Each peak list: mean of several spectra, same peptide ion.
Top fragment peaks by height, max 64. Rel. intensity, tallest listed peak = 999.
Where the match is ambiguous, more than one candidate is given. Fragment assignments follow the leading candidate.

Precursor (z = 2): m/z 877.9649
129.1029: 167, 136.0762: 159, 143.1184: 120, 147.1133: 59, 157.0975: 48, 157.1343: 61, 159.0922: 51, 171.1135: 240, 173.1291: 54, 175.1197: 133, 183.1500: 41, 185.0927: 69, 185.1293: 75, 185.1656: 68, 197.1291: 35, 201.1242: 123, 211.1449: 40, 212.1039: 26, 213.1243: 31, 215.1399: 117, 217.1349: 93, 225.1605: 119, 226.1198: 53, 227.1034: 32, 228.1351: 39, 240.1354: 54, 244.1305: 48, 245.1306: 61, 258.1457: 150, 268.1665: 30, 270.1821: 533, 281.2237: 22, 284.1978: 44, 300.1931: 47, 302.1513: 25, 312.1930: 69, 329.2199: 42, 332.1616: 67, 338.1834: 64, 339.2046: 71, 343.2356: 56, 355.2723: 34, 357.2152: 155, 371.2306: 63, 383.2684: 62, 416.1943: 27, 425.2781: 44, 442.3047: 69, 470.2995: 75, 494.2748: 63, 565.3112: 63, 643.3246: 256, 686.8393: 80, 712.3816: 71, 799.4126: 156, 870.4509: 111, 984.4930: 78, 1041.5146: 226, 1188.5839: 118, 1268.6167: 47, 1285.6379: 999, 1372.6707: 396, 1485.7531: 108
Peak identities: y1 = 175.1197 | y2 = 338.1834 | y4 = 494.2748 | y5 = 565.3112 | y6 = 712.3816 | y7 = 799.4126 | y8 = 870.4509 | y9 = 984.4930 | y10 = 1041.5146 | y11 = 1188.5839 | y12 = 1285.6379 | y12^2+ = 643.3246 | y13 = 1372.6707 | y13^2+ = 686.8393 | y14 = 1485.7531 | b2 = 171.1135 | b3 = 270.1821 | b4 = 383.2684 | b5 = 470.2995 | y12-NH3 = 1268.6167 | a2 = 143.1184 | a4 = 355.2723 | a5 = 442.3047 | internal-GV-CO = 129.1029 | internal-GV = 157.0975 | internal-LS-CO = 173.1291 | internal-SP = 185.0927 | internal-LS = 201.1242 | internal-PF-CO = 217.1349 | internal-AGV = 228.1351 | internal-PF = 245.1306 | internal-VLS = 300.1931 | internal-PFG = 302.1513 | internal-SPF = 332.1616 | internal-PFGN = 416.1943 | imm(Y) = 136.0762
Candidate: GLVLSPFGNASFAGVYR
How sure: 0.99
Competing matches: none found
Modifications: none
Calculated monoisotopic mass: 1753.9152 Da
Protein match: Probable ABC transporter periplasmic-binding protein SapA (sapA, Q47622)
Protein positions: 522-538
Species: Escherichia coli
Stretches of unproven order: G1-L2, G14-V15

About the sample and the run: The sample was taken from Escherichia coli. Fragmentation by HCD.